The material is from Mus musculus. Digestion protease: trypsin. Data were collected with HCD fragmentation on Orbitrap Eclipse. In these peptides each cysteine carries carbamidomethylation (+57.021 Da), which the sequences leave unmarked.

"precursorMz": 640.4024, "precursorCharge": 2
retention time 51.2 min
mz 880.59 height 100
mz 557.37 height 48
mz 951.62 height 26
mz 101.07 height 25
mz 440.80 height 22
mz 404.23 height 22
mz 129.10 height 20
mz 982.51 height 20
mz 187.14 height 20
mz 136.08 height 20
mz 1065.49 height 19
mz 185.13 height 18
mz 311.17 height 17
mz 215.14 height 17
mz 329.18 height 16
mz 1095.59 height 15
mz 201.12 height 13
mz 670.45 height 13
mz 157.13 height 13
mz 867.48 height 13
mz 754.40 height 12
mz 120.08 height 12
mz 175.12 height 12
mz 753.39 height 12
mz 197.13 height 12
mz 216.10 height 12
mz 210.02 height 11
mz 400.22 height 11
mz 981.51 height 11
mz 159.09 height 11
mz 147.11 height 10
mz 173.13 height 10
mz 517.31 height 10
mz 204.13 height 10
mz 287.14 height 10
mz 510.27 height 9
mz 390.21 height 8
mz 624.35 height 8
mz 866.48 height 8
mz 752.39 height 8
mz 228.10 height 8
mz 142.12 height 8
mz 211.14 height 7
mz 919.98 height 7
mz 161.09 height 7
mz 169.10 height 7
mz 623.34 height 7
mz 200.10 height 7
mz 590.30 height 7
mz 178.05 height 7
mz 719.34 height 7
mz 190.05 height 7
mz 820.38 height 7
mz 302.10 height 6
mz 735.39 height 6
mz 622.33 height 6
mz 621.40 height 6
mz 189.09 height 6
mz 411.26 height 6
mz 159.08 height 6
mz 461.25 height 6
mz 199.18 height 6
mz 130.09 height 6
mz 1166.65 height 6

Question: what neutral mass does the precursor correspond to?
Multiplying (m/z − 1.00728) by 2 gives a neutral mass of 1278.790 Da.

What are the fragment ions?
| m/z | ion |
|---|---|
| 147.11 | y1+ +K |
| 557.37 | y5+ |
| 670.45 | y6+ +L |
| 880.59 | y8+ +PL |
| 440.80 | y8++ |
| 951.62 | y9+ +A |
| 201.12 | b2+ +LS |
| 329.18 | b3+ +Q |
| 400.22 | b4+ +A |
| 129.10 | y1-H2O+ |
| 130.09 | y1-NH3+ |
| 311.17 | b3-H2O+ |
| 173.13 | a2+ |
| 287.14 | SQA internal |
| 411.26 | LLPS internal |
| 621.40 | PLLPSL internal |
| 101.07 | Q immonium |

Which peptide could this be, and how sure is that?
LSQAPLLPSLLK
Conf.: 99%

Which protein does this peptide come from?
Hamartin (Tsc1, Q9EP53), residues 107 to 118.

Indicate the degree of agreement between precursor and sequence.
The mass error is -0.7 ppm, as the calculated m/z is 640.4028.